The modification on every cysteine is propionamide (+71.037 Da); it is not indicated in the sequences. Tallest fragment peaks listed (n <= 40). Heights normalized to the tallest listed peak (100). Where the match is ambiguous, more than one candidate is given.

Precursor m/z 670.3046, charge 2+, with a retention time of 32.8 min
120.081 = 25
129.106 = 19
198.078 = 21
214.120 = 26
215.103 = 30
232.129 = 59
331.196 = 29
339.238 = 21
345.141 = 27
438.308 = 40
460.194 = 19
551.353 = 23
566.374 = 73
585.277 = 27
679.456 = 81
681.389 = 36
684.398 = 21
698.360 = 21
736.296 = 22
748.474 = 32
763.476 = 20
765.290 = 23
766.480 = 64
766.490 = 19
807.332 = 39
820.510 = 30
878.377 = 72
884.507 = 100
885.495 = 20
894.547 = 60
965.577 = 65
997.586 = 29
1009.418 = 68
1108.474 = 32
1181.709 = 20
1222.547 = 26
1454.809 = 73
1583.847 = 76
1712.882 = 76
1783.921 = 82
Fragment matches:
imm. F: 120.081
y2-H2O: 214.120
y2-NH3: 215.103
y2: 232.129
y3: 331.196
b4: 460.194
b6: 736.296
b7: 807.332
b8: 878.377
b9: 1009.418
b10: 1108.474
b11: 1222.547
Hits:
1. IGCDEFAAMVNV | almost certain, 99%
Mods: only the fixed ones; Chemical formula: C57H90N14O19S2; Theoretical neutral mass: 1338.5948 Da; Matched intensity: 27%; Backbone bonds with an ion: 7 of 11; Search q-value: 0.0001; Species: Dicentrarchus labrax

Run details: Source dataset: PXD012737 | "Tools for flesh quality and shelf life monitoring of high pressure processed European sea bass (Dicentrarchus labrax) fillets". The sample is from Dicentrarchus labrax. Sample conditions: run type: pooled QC. Digestion protease: trypsin. Which instrument? TripleTOF 5600.